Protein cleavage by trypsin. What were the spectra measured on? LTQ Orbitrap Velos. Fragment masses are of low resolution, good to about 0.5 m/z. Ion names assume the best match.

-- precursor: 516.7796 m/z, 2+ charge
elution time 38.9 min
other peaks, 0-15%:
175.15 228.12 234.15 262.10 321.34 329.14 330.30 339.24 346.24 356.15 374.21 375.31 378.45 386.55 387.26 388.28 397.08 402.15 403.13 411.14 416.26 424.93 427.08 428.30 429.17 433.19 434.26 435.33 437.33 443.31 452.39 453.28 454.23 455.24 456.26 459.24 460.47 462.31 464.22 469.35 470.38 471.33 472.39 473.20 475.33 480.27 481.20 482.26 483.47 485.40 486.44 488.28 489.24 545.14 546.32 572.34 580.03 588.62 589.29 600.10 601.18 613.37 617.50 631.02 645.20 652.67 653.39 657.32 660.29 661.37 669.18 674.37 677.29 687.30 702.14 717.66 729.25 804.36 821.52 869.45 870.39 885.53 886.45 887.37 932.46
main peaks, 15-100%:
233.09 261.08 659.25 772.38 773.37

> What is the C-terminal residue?
K (lysine).

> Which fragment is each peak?
y7-H2O 885.53; b7-NH3 869.45; a2 233.09; a3 346.24; b2 or y2 261.08; b5 or y5 659.25; y6 or b6 772.38; b7-NH3 13C 870.39

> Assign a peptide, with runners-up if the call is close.
EMLERLNK
P(correct): 0.98
Other possibilities: none found